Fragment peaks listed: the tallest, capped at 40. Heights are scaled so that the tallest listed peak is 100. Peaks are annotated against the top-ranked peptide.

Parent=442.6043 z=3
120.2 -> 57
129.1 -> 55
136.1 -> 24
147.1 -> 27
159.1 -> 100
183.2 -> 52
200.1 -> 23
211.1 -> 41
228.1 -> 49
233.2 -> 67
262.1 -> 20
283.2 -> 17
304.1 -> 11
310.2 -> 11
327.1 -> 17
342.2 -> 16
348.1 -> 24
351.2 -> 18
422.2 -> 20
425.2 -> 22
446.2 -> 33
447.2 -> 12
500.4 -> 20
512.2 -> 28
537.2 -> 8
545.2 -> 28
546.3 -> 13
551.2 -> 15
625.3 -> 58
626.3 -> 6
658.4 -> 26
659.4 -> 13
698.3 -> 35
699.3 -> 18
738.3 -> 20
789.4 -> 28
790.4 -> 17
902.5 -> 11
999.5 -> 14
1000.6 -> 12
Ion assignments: 129.1 y_1-H2O | 147.1 y_1 | 200.1 a_2 | 211.1 b_2-NH3 | 228.1 b_2 | 310.2 b_3-NH3 | 327.1 b_3 | 446.2 y_4 | 447.2 y_4 M+1 | 500.4 y_9++ | 537.2 b_5 | 545.2 y_5 | 546.3 y_5 M+1 | 658.4 y_6 | 659.4 y_6 M+1 | 789.4 y_7 | 790.4 y_7 M+1 | 902.5 y_8 | 999.5 y_9
Peptide call: VQVPIMLVGNKK
Match confidence: 99%
Modified residues: none
Formula: C60H108N16O15S
Theoretical neutral mass: 1324.7901 Da
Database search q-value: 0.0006
Observed mass: 1324.791 Da
Order taken from the database: V1-Q2, G9-K11

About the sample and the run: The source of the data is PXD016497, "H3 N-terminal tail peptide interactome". The sample was obtained from Xenopus laevis. Recorded for this sample: material: egg extract; extract: biotinylated H3.3 N-terminal tail peptide pull-down, streptavidin beads. Protease: trypsin. Setup: Orbitrap Fusion, HCD. The fragment scans are low resolution (about ±0.5 m/z).